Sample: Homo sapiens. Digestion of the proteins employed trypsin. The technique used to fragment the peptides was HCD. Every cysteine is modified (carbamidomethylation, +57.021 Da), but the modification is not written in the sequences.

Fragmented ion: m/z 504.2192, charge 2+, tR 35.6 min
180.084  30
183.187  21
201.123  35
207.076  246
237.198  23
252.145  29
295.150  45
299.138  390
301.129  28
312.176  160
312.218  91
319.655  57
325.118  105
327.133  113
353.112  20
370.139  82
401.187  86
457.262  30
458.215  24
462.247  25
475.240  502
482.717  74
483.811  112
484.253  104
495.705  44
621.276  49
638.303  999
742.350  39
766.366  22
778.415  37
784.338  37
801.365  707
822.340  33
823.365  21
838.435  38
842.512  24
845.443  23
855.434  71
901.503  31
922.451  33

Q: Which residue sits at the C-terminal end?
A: That is arginine (R).

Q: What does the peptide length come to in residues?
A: Peptide length = 6 residues.

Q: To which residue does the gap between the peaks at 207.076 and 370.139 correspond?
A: For a gap of 163.063, the match is tyrosine (Y), with residue mass 163.063.

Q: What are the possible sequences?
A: [Carbamyl]-YYYYHR [confident]

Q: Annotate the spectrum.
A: 207.08: b1+ | 295.15: y2-NH3+ | 299.14: internal YY-CO | 301.13: internal YH | 312.18: y2+ | 319.66: y4++ | 327.13: internal YY | 370.14: b2+ | 401.19: y5++ | 458.22: y3-NH3+ | 475.24: y3+ | 495.71: precursor-NH3++ | 621.28: y4-NH3+ | 638.30: y4+ | 784.34: y5-NH3+ | 801.37: y5+

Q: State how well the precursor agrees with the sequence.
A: Theory gives m/z 504.2221; the error is then -5.8 ppm.

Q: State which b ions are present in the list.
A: b1 and b2.

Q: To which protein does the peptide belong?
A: NADH dehydrogenase [ubiquinone] 1 beta subcomplex subunit 10 (NDUFB10, O96000), residues 55 to 60.